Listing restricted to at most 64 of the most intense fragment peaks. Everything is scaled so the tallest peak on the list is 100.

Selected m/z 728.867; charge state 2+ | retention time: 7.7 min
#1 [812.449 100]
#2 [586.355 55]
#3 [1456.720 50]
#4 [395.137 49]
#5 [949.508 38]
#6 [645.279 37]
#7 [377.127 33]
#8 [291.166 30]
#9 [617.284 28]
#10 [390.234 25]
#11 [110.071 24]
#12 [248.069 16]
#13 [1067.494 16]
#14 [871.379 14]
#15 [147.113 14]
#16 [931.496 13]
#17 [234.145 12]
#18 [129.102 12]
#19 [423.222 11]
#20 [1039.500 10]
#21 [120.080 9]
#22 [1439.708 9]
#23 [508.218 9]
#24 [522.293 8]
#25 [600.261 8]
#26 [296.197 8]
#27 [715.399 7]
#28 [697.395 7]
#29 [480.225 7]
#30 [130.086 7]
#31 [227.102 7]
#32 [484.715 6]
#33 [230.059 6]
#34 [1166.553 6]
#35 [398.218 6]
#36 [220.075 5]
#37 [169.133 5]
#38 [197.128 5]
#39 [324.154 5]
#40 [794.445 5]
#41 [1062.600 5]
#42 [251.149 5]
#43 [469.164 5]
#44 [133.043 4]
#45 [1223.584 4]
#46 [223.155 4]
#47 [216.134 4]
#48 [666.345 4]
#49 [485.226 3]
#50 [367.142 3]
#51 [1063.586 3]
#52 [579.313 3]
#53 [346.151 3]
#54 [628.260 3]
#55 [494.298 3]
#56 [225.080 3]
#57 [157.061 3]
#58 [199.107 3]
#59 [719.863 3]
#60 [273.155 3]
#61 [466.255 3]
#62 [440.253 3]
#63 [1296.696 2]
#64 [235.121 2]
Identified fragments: y8 = 812.45, y6 = 586.36, precursor = 1456.72, b3 = 395.14, y9 = 949.51, b5 = 645.28, b3-18 = 377.13, y3 = 291.17, a5 = 617.28, y4 = 390.23, imm(H) = 110.07, b2 = 248.07, b9 = 1067.49, b7 = 871.38, y1 = 147.11, y9-18 = 931.50, y2 = 234.15, y1-18 = 129.10, internal PEPV = 423.22, a9 = 1039.50, imm(F) = 120.08, b4 = 508.22, internal PEPVV = 522.29, internal PVV = 296.20, y7 = 715.40, a4 = 480.23, y1-17 = 130.09, internal PE = 227.10, b8^2+ = 484.72, b2-18 = 230.06, b10 = 1166.55, y8-17^2+ = 398.22, a2 = 220.08, internal PV-28 = 169.13, internal PV = 197.13, internal PEP = 324.15, y8-18 = 794.45, y10 = 1062.60, internal LH = 251.15, a1 = 133.04, b11 = 1223.58, internal LH-28 = 223.16, y2-18 = 216.13, a3 = 367.14, internal PEPVVG = 579.31, internal PE-28 = 199.11, precursor-18^2+ = 719.86, y3-18 = 273.16, y9-18^2+ = 466.26, internal PVVGS = 440.25, y12 = 1296.70, internal HP = 235.12
Peptide call: C(cam)SFLHPEPVVGSK (0.99)
Mods: carbamidomethylation on C1
Theoretical neutral mass: 1455.7180 Da
Backbone bonds with an ion: 12 of 12
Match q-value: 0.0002
Residues whose order the peaks leave open: none

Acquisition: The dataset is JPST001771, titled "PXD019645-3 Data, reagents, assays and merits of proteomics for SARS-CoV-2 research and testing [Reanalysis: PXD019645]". Sample conditions: material: cells. The proteins had been digested by trypsin. Instrument for these spectra: Orbitrap Fusion Lumos.